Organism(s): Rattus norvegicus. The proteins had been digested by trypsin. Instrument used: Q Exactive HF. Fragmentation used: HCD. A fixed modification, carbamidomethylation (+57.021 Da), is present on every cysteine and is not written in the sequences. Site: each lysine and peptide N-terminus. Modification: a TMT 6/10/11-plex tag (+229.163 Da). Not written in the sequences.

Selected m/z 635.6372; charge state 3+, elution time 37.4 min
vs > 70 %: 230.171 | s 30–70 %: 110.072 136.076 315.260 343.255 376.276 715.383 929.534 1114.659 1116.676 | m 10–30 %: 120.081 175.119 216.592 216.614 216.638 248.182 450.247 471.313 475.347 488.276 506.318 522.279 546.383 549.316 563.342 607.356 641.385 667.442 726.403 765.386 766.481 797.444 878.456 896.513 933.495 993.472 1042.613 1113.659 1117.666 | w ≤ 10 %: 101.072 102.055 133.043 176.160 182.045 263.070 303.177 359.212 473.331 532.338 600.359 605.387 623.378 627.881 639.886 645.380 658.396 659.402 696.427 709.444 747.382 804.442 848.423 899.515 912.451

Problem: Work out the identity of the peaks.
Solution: {"101.072": "Imm-Q", "102.055": "Imm-E", "120.081": "Imm-F", "136.076": "Imm-Y", "175.119": "y(1)", "230.171": "whole tag", "303.177": "y(2)", "315.260": "a(1)", "343.255": "b(1)", "450.247": "y(3)", "471.313": "b(2)", "549.316": "y(4)", "600.359": "b(3)", "715.383": "b(4)", "747.382": "y(6)-H2O", "765.386": "y(6)", "848.423": "y(7)-CH4SO", "878.456": "b(5)", "993.472": "b(6)"}

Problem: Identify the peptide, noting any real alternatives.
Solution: LQEDYDM[Oxidation]ESVFQR
Reliability: 99%

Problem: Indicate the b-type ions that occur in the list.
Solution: b1, b2, b3, b4, b5 and b6.

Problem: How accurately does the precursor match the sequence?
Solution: theoretical_mz=635.6348; error=+3.8 ppm.

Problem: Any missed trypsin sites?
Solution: It has none.

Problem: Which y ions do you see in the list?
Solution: y1, y2, y3, y4 and y6.